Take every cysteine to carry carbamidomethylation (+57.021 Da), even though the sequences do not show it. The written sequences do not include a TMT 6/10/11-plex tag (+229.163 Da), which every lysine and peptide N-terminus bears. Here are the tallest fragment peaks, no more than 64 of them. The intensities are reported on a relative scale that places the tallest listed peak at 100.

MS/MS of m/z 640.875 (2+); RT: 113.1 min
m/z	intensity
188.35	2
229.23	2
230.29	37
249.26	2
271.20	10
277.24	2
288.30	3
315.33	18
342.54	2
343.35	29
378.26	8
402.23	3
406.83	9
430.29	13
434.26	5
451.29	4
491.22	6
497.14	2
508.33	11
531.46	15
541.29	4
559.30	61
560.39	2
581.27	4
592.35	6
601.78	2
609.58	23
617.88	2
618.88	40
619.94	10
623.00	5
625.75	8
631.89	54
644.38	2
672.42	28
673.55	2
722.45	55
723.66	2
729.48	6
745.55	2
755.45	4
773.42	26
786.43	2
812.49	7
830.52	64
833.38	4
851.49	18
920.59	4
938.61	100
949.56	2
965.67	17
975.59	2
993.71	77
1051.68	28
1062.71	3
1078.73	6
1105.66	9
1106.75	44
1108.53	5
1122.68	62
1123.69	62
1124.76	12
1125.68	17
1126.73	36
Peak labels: 288.30 -> y2; 451.29 -> y3; 508.33 -> y4; 609.58 -> y5; 722.45 -> y6; 851.49 -> y7; 938.61 -> y8; 343.35 -> b1; 430.29 -> b2; 559.30 -> b3; 672.42 -> b4; 773.42 -> b5; 830.52 -> b6; 993.71 -> b7; 1106.75 -> b8; 271.20 -> y2-NH3; 434.26 -> y3-NH3; 491.22 -> y4-NH3; 592.35 -> y5-NH3; 833.38 -> y7-H2O; 920.59 -> y8-H2O; 541.29 -> b3-H2O; 755.45 -> b5-H2O; 812.49 -> b6-H2O; 975.59 -> b7-H2O; 315.33 -> a1; 402.23 -> a2; 531.46 -> a3; 644.38 -> a4; 745.55 -> a5; 965.67 -> a7; 1078.73 -> a8; 631.89 -> precursor-H2O^2; 560.39 -> b3 M+1; 673.55 -> b4 M+1
Sequence: LSEITGYLR [99%]
Mods: only the fixed ones
Molecular formula: C55[13C]4H98N13[15N]O17
Monoisotopic mass: 1279.7339 Da
Share of listed intensity explained: 65%
Backbone bonds with an ion: 8 of 8
Neutral mass: 1279.735 Da
Residues whose order the peaks leave open: none

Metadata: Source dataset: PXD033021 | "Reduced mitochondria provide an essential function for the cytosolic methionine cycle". The sample comes from Paratrimastix pyriformis. Sample conditions: material: cells; tmt channels: differential centrifugation subcellular fractions (LOPIT). The peptides come from proteins digested with trypsin. Fragment spectra were generated by CID and measured on Orbitrap Fusion. Fragment m/z values are accurate only to about 0.5.